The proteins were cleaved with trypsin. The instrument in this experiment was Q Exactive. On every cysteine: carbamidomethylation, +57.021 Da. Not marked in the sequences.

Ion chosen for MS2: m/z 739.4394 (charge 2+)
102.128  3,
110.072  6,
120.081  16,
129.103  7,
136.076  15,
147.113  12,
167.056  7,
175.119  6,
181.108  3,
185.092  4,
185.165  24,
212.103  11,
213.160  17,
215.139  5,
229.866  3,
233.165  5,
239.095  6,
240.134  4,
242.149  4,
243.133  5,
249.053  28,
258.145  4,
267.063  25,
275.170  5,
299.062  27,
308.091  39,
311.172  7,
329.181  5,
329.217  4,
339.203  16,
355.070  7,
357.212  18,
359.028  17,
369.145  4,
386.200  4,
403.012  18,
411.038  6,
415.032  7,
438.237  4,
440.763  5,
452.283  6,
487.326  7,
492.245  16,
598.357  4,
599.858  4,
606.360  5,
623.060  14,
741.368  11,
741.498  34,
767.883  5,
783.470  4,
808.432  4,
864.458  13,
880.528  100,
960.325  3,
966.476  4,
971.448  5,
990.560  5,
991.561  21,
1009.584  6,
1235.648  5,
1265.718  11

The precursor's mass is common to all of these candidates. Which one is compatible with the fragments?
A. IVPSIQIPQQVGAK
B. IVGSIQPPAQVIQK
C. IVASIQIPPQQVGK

Chosen: B (IVGSIQPPAQVIQK).

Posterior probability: 0.99
Fragment ions:
* 129.103 = y1-H2O
* 147.113 = y1
* 185.165 = a2
* 213.160 = b2
* 258.145 = y2-NH3
* 275.170 = y2
* 311.172 = internal-SIQ-H2O
* 329.181 = internal-SIQ
* 329.217 = a4
* 339.203 = b4-H2O
* 357.212 = b4
* 386.200 = internal-GSIQ
* 440.763 = y8++
* 452.283 = b5-H2O
* 487.326 = y4
* 598.357 = b6
* 606.360 = internal-PPAQVI
* 783.470 = y7
* 880.528 = y8
* 991.561 = b10
* 1265.718 = y12